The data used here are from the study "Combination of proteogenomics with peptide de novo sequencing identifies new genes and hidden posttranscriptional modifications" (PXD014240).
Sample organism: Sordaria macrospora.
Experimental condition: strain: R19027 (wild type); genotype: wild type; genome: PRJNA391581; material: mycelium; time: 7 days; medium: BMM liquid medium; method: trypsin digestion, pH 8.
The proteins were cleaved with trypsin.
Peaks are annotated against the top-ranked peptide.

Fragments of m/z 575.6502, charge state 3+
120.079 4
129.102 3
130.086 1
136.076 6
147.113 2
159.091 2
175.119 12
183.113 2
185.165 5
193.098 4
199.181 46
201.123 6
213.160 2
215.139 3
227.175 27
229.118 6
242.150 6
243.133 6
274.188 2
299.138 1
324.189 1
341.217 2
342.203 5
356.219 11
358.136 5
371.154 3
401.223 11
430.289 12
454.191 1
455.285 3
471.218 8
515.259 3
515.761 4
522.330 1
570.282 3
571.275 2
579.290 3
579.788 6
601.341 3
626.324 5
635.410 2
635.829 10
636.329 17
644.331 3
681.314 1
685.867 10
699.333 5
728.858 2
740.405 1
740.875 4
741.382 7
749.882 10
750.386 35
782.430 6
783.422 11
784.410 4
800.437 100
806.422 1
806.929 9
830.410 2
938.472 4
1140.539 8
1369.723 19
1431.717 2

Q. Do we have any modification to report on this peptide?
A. No reportable modification.

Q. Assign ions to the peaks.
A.
ion	m/z
y(7)	800.437
a(2)	199.181
b(2)	227.175
y(12)	1369.723
y(3)	430.289
y(1)	175.119
b(3)	356.219
y(7)-NH3	783.422
y(13)++	749.882
y(11)++	635.829
int(LQND)	471.218
y(10)-NH3	1140.539
y(13)-H2O++ iso1	741.382
int(EV-CO)	201.123
int(LQ)	242.150
int(LE)	243.133
int(EV)	229.118
y(7)-H2O	782.430
int(QND)	358.136
int(LEV)	342.203
int(VL-CO)	185.165
int(PSADVR)	626.324
y(13)-H2O++	740.875
y(10)++	579.290
b(4)	455.285
y(10)-H2O++	570.282
int(LE-CO)	215.139
int(DPSA)	371.154
y(9)++	515.259
int(VL)	213.160
int(VLQ)	341.217
y(14)++	806.422

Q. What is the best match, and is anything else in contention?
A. LLEVLQNDPSADVRR
Match confidence: 99%

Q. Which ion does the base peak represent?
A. m/z 800.437 represents y(7), namely the last 7 residues (PSADVRR), charge 1+.